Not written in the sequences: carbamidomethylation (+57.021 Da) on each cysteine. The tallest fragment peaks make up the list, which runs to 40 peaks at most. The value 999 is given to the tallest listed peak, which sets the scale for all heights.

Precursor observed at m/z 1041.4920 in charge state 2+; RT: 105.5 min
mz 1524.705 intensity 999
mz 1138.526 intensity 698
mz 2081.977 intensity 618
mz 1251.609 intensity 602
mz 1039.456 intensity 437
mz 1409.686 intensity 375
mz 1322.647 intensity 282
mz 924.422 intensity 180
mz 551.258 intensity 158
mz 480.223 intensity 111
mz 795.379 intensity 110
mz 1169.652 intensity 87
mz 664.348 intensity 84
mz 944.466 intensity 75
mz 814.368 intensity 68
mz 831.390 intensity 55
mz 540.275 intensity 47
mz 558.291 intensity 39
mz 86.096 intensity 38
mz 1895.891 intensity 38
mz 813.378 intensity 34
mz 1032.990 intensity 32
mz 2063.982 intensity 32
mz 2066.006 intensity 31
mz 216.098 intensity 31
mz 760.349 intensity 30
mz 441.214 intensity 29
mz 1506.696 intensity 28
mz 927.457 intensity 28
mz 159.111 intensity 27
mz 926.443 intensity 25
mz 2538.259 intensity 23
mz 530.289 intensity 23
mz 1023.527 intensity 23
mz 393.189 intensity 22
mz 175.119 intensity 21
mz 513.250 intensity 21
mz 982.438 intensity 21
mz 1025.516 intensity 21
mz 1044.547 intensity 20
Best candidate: SVNTGVDSALVDEMLASMSR
How sure: almost certain
Next best: none found
PTMs: none
Theoretical neutral mass: 2080.9769 Da
Precursor error: -3.6 ppm
Intensity explained: 95%
Organism: Pseudomonas fluorescens
Neutral mass: 2080.969 Da
Assigned peaks:
mz,ion
86.096,immonium L/I
159.111,a2
175.119,y1
216.098,int(NT)
393.189,y3
441.214,b5-H2O
480.223,y4
540.275,b6-H2O
551.258,y5
558.291,b6
664.348,y6
760.349,b8
795.379,y7
813.378,b9-H2O
814.368,b9-NH3
831.390,b9
924.422,y8
926.443,b10-H2O
927.457,b10-NH3
944.466,b10
1025.516,b11-H2O
1032.990,precursor-NH3++
1039.456,y9
1138.526,y10
1251.609,y11
1322.647,y12
1409.686,y13
1506.696,y14-H2O
1524.705,y14
1895.891,y18
2081.977,precursor

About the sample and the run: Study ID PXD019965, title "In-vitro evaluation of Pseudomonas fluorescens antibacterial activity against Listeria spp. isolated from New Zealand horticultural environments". Biological source: Pseudomonas fluorescens. Proteolysis was carried out with trypsin. MS/MS acquired on TripleTOF 6600.